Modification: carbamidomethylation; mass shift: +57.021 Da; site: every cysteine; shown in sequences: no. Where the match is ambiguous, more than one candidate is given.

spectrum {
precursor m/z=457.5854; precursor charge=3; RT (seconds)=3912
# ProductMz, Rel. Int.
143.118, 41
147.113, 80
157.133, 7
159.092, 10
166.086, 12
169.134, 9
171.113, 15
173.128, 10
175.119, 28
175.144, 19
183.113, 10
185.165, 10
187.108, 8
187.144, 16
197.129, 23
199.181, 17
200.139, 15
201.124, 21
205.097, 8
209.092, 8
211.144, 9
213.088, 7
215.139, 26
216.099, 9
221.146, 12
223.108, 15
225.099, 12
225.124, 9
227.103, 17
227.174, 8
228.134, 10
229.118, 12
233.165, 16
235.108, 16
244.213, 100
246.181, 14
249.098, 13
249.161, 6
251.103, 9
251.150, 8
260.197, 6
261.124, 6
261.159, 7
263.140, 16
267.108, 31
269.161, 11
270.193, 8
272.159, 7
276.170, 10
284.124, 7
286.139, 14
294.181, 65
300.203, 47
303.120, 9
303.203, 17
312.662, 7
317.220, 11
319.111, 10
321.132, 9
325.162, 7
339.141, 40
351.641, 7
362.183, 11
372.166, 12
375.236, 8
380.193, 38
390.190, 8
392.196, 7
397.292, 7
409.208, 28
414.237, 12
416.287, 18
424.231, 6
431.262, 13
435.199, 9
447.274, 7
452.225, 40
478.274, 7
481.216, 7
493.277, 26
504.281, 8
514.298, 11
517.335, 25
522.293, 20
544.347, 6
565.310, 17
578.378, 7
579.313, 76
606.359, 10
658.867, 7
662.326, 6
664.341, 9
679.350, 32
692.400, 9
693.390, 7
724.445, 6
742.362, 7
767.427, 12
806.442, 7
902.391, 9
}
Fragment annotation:
y1+ +K	147.113
y2+ +F	294.181
y3+ +D	409.208
y4+ +L	522.293
y5+ +G	579.313
y6+ +L	692.400
y7+ +N	806.442
b3+ +NSH	339.141
b4+ +I	452.225
b5+ +I	565.310
b6+ +N	679.350
y2-H2O+	276.170
y4-H2O+	504.281
b3-H2O+	321.132
b4-NH3+	435.199
b6-NH3+	662.326
a4+	424.231
internal-GLD	286.139
internal-HIIN	478.274
Proposed sequence: NSHIINLGLDFK
Posterior probability: 0.99
Alternative assignments: -
Mods: none
Molecular formula: C62H99N17O18
Calculated monoisotopic mass: 1369.7354 Da
Precursor error: -0.7 ppm
Protein match: Uncharacterized protein (EHI_023330, C4LUP4)
Order not fixed by the main ion series: N1-H3

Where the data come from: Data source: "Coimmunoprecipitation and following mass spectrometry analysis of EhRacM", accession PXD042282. organism=Entamoeba histolytica HM-1:IMSS. Sample conditions: strain: HM-1:IMSS; material: trophozoites; genotype: empty vector (pEhEx-HA mock); treatment: DSP crosslinking; medium: BIS medium; extract: anti-HA co-immunoprecipitation eluate. Enzyme: trypsin. Acquisition instrument: Orbitrap Fusion Lumos.